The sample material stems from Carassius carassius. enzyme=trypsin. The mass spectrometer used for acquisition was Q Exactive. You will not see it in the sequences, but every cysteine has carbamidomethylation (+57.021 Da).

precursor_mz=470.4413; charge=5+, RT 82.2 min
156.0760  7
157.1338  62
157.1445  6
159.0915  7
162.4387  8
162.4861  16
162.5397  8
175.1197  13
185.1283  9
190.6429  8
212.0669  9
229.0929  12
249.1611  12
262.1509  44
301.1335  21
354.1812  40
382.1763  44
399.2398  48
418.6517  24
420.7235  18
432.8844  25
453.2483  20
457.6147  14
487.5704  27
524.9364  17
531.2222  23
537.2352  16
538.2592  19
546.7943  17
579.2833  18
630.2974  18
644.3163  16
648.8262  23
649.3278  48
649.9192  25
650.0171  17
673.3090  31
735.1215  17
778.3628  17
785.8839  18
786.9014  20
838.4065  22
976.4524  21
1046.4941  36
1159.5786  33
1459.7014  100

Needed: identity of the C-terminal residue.
Arginine (R).

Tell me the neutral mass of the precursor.
From (m/z − 1.00728) × 5 we get 2347.170 Da.

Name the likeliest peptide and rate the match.
#1 ALLNNSYLYHLAHGKDFESR (prob. 99%)

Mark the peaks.
157.1338	a2
175.1197	y1
185.1283	b2
229.0929	internal NN
262.1509	y2
432.8844	y11(3+)
524.9364	y13(3+)
538.2592	y4
579.2833	y14(3+)
648.8262	y11(2+)
786.9014	y13(2+)
838.4065	y7
1046.4941	y9
1159.5786	y10
1459.7014	y12

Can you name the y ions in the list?
y1, y2, y4, y7, y9, y10, y11, y12, y13 and y14.

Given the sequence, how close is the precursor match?
Error -0.3 ppm vs. calculated m/z 470.4415.

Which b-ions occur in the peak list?
b2.